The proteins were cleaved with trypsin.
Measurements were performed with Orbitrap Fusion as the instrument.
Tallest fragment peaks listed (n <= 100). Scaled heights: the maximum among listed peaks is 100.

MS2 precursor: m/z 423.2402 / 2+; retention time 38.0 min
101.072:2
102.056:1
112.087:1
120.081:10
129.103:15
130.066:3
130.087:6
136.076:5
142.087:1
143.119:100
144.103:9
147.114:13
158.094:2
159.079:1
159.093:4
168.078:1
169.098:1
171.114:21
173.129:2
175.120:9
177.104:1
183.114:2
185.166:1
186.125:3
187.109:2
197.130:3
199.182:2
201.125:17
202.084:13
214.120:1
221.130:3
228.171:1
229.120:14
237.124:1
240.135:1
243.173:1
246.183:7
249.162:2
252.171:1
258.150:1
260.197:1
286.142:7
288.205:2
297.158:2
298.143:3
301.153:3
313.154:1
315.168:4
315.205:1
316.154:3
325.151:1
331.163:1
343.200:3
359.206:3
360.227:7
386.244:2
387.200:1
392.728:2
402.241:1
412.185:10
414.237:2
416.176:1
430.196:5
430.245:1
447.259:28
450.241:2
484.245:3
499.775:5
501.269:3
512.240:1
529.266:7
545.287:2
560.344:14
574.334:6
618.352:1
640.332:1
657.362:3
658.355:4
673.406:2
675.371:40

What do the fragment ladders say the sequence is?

For the precursor at m/z 423.2402 in charge state 2+, the neutral mass is 844.466 Da.

In the y series, reading runs from the C-terminus and begins at water plus a proton (19.018):
y1 147.114: +128.096 = K
y2 246.183: +99.069 = V
y3 360.227: +114.044 = N
y4 447.259: +87.032 = S
y5 560.344: +113.085 = L/I
y6 675.371: +115.027 = D
Taking the last y ion from MH+ leaves 170.10 = maybe A + V, or G + L/I; order not shown

b series, read from the N-terminus, starting from a proton (1.007):
b2 171.114: +170.107 = maybe A + V, or G + L/I; order not shown
b3 286.142: +115.028 = D

Partial sequence: (170.107 Da)DLSNVK. L is written for L/I.

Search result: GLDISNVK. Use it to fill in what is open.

170.107: GL, 170.106 by calculation
Peptide mass: 844.465 Da (calculated).

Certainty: very strong
Identified fragments:
mz,ion
129.10,y1-H2O
130.09,y1-NH3
143.12,a2
147.11,y1
171.11,b2
173.13,internal-IS-CO
183.11,internal-IS-H2O
186.13,internal-NV-CO
201.13,internal-IS
202.08,internal-SN
214.12,internal-NV
228.17,y2-H2O
229.12,internal-LD
246.18,y2
286.14,b3
297.16,internal-ISN-H2O
298.14,internal-DIS-H2O
301.15,internal-SNV
315.17,internal-ISN
316.15,internal-DIS
343.20,y3-NH3
360.23,y3
414.24,precursor-H2O++
430.20,internal-DISN
447.26,y4
560.34,y5
657.36,y6-H2O
675.37,y6